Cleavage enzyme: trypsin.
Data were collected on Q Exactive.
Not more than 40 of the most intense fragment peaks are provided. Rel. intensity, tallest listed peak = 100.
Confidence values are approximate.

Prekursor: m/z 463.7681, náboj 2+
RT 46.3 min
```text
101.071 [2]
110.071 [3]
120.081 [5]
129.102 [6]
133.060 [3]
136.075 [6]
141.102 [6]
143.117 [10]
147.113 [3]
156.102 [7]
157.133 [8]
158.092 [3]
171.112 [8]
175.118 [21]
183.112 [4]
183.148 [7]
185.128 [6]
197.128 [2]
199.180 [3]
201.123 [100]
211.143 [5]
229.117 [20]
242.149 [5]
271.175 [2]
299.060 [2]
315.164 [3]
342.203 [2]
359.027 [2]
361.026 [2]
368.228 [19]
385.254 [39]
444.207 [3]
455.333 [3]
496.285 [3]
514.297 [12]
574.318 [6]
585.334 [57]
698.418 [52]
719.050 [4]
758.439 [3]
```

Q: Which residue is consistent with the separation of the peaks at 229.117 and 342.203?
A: Observed 113.086, residue mass 113.084, matched to leucine or isoleucine (L/I).

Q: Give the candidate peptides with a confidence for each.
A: DIIAEPIR (confident, 99%)

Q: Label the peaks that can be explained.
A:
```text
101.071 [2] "?"
110.071 [3] "?"
120.081 [5] "?"
129.102 [6] "?"
133.060 [3] "?"
136.075 [6] "?"
141.102 [6] "?"
143.117 [10] "?"
147.113 [3] "?"
156.102 [7] "?"
157.133 [8] "IA-CO internal"
158.092 [3] "y1-NH3"
171.112 [8] "?"
175.118 [21] "y1"
183.112 [4] "?"
183.148 [7] "PI-CO internal"
185.128 [6] "IA internal"
197.128 [2] "?"
199.180 [3] "?"
201.123 [100] "a2"
211.143 [5] "PI internal"
229.117 [20] "b2"
242.149 [5] "?"
271.175 [2] "y2-NH3"
299.060 [2] "?"
315.164 [3] "?"
342.203 [2] "b3"
359.027 [2] "?"
361.026 [2] "?"
368.228 [19] "y3-NH3"
385.254 [39] "y3"
444.207 [3] "?"
455.333 [3] "?"
496.285 [3] "y4-H2O"
514.297 [12] "y4"
574.318 [6] "?"
585.334 [57] "y5"
698.418 [52] "y6"
719.050 [4] "?"
758.439 [3] "?"
```

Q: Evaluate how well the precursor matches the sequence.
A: Referenced to the computed m/z of 463.7689, the error is -1.8 ppm.

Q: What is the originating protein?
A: ABC transporter domain-containing protein (HMPREF9195_01698, A0AA87NQH4, Treponema medium), residues 112 to 119.